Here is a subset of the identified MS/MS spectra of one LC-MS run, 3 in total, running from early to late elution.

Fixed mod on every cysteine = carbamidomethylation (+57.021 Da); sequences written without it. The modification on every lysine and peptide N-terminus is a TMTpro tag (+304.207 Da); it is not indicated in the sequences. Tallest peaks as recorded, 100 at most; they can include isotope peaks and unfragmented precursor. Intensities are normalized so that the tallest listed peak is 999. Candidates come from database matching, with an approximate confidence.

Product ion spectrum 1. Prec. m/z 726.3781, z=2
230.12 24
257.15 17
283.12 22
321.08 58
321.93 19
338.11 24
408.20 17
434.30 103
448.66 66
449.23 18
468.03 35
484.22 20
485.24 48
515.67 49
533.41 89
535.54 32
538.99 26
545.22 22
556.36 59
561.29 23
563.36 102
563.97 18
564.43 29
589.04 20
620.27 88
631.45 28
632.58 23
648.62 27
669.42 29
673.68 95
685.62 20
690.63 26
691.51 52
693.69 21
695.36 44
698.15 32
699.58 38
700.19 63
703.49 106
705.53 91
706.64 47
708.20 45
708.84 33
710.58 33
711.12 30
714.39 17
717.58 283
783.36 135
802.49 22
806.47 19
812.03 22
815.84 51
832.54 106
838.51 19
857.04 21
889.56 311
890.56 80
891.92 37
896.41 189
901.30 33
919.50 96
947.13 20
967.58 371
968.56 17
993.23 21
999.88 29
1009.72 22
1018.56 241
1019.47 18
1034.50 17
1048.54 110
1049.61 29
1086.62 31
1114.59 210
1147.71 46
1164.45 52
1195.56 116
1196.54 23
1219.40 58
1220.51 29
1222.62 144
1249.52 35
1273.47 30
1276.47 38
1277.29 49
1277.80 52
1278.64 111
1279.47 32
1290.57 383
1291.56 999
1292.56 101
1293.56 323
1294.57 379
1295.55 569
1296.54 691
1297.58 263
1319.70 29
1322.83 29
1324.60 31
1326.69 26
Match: EEGYLAFYR
Confidence in the match: 99%
Mods: only the fixed ones; Elemental formula: C62[13C]7H99N13[15N]2O19; Protein's organism: Mus musculus; Residues whose order the peaks leave open: none
Assigned peaks: y2 at 338.11, b1 at 434.30, y3 at 485.24, y4 at 556.36, b2 at 563.36, b3 at 620.27, y5 at 669.42, prec-H2O++ at 717.58, b4 at 783.36, y6 at 832.54, y7 at 889.56, y7 isotope at 890.56, b5 at 896.41, b6 at 967.58, b6 isotope at 968.56, y8 at 1018.56, y8 isotope at 1019.47, a7 at 1086.62, b7 at 1114.59, b8 at 1277.80

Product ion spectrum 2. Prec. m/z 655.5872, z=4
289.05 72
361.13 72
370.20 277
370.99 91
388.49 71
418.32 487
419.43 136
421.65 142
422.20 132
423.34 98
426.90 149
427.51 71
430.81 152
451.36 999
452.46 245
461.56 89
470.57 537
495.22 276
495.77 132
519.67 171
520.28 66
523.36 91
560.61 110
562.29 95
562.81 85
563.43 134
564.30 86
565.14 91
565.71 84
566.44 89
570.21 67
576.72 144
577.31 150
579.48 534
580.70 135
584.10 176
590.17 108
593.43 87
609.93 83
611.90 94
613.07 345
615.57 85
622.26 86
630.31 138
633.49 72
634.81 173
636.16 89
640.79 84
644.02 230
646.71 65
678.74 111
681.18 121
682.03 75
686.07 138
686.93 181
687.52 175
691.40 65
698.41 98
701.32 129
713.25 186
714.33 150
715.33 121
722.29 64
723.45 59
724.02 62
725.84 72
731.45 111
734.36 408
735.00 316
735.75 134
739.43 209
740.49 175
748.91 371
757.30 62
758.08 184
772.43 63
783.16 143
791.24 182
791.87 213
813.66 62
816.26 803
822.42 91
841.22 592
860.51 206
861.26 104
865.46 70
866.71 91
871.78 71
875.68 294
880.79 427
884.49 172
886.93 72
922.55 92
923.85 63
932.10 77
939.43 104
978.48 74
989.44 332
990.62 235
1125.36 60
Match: IPDTEEYQDWVSLCQK
Confidence in the match: 99%
Mods: only the fixed ones; Elemental formula: C104[13C]14H181N23[15N]4O37S; Protein's organism: Mus musculus; Residues whose order the peaks leave open: P2-D3, W10-V11
Assigned peaks: b1 at 418.32, b1 isotope at 419.43, y4++ at 426.90, y1 at 451.36, y1 isotope at 452.46, y5++ at 470.57, y2 at 579.48, y7++ at 613.07, b3 at 630.31, b8++ at 640.79, b9++ at 698.41, b4 at 731.45, y9++ at 734.36, y3 at 739.43, y10++ at 816.26, b11++ at 841.22, b5 at 860.51, y11++ at 880.79, b12++ at 884.49, y5-NH3 at 922.55, b13-H2O++ at 932.10, y5 at 939.43, b6 at 989.44, b6 isotope at 990.62

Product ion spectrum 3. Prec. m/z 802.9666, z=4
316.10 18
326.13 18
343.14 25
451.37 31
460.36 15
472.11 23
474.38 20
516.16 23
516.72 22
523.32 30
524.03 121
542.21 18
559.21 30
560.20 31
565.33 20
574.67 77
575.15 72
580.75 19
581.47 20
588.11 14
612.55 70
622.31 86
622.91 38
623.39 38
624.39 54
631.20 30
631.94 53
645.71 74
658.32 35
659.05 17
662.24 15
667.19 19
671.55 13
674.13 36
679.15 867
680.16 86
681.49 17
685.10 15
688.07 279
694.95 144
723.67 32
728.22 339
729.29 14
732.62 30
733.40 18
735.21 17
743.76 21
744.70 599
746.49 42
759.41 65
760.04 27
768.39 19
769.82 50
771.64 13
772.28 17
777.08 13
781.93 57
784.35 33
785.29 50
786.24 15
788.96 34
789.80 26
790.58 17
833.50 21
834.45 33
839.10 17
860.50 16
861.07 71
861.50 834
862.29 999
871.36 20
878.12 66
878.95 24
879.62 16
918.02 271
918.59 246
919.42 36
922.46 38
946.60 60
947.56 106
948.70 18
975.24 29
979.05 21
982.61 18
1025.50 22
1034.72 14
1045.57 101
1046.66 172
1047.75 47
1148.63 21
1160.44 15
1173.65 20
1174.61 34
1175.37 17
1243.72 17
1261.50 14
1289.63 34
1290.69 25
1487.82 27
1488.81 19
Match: LMIQQLETILPGLPQPVATICHK
Confidence in the match: 99%
Mods: only the fixed ones; Elemental formula: C133[13C]14H248N32[15N]4O38S2; Protein's organism: Mus musculus; Residues whose order the peaks leave open: L1-Q5, L6-I9, P11-L13, P14-T19, I20-H22
Assigned peaks: y1 at 451.37, y9++ or b9-H2O++ at 679.15, b9++ at 688.07, y10++ at 728.22, b10++ at 744.70, y4 at 861.50, b13++ at 878.12, y14++ at 918.02, b5 at 918.59, b5 isotope at 919.42, b10 at 1487.82, b10 isotope at 1488.81

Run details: Species: Mus musculus. Sample details: material: retina; mixed conditions: nine mouse strains at 4, 12 and 18 months, both sexes, plus pooled carrier channel. Cleavage enzyme: trypsin. Acquisition: CID on Orbitrap Eclipse. Fragment masses are of low resolution, good to about 0.5 m/z.